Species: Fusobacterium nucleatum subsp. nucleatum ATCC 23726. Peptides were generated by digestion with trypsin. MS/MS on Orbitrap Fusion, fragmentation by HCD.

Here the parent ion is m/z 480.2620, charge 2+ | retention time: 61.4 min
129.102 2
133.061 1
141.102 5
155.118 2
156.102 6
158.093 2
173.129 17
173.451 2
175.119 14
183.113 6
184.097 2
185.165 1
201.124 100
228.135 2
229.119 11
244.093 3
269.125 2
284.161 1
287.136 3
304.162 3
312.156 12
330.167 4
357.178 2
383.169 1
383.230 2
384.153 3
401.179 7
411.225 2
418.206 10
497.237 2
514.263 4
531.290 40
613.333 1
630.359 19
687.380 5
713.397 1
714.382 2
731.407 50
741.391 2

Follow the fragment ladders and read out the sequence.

The precursor ion (m/z 480.2620, charge 2+) has a neutral mass of 958.509 Da.

For the y series, read from the C-terminus and start from water plus a proton (19.018):
y1 175.119: +156.101 = R
y2 304.162: +129.043 = E
y3 418.206: +114.044 = N
y4 531.290: +113.084 = L/I
y5 630.359: +99.069 = V
y6 731.407: +101.048 = T
From the end of the y ladder to the whole peptide (MH+): 228.11 = possibly D + L/I, or E + V, or M + P (order not shown)

b ladder from the N-terminus, baseline proton = 1.007:
b2 229.119: +228.112 = possibly D + L/I, or E + V, or M + P (order not shown)
b3 330.167: +101.048 = T

So far the sequence reads (228.112 Da)TVLNER, with masses in place of the unread parts. I and L are not distinguished.

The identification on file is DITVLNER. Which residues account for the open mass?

The gap of 228.112 is DI, calculated 228.111.
Its calculated mass is 958.508 Da, and the precursor gives 958.509.

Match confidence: 99%
Peak assignments:
* 158.09 = y1-NH3
* 175.12 = y1
* 201.12 = a2
* 228.14 = int. LN
* 229.12 = b2
* 244.09 = int. NE
* 287.14 = y2-NH3
* 304.16 = y2
* 312.16 = b3-H2O
* 330.17 = b3
* 357.18 = int. LNE
* 401.18 = y3-NH3
* 411.23 = b4-H2O
* 418.21 = y3
* 514.26 = y4-NH3
* 531.29 = y4
* 613.33 = y5-NH3
* 630.36 = y5
* 713.40 = y6-H2O
* 714.38 = y6-NH3
* 731.41 = y6